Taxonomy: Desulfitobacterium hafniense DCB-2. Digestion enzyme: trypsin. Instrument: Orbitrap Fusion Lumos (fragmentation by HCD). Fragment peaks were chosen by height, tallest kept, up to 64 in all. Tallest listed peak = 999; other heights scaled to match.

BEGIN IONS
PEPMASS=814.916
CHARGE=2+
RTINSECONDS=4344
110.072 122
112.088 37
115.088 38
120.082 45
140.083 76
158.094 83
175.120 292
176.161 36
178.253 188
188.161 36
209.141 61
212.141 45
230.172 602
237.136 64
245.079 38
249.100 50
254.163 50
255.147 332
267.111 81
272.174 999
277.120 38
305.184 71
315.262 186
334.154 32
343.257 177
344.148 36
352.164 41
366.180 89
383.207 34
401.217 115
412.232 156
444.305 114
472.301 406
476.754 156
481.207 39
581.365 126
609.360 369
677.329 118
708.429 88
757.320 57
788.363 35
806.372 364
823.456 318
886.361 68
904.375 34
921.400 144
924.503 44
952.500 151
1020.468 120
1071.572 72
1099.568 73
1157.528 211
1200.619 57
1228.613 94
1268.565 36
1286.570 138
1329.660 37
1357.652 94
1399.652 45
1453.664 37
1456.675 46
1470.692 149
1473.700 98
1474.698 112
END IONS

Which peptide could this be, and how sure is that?
(+229.16)-LEHVDEFEEPR, probability 99%

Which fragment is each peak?
H immonium at 110.072; R-NH3 immonium at 112.088; F immonium at 120.082; y1-NH3 at 158.094; y1 at 175.120; int. HV-CO at 209.141; whole tag at 230.172; int. HV at 237.136; int. DE at 245.079; int. EH-H2O at 249.100; y2-H2O at 254.163; y2-NH3 at 255.147; int. EH at 267.111; y2 at 272.174; int. EF at 277.120; a1 at 315.262; b1 at 343.257; int. VDE at 344.148; int. HVD at 352.164; int. EHV at 366.180; y3-H2O at 383.207; y3 at 401.217; b5 2+ at 412.232; a2 at 444.305; b2 at 472.301; b6 2+ at 476.754; int. EHVD at 481.207; a3 at 581.365; b3 at 609.360; y5 at 677.329; b4 at 708.429; y6-H2O at 788.363; y6 at 806.372; b5 at 823.456; y7-NH3 at 904.375; y7 at 921.400; a6 at 924.503; b6 at 952.500; y8 at 1020.468; a7 at 1071.572; b7 at 1099.568; y9 at 1157.528; a8 at 1200.619; b8 at 1228.613; y10-H2O at 1268.565; y10 at 1286.570; a9 at 1329.660; b9 at 1357.652

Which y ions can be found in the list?
y1, y2, y3, y5, y6, y7, y8, y9 and y10.

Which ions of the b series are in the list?
b1, b2, b3, b4, b5, b6, b7, b8 and b9.

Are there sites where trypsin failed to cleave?
None.

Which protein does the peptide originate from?
Uncharacterized protein (Dhaf_0565, B8FUY6), residues 82 to 92.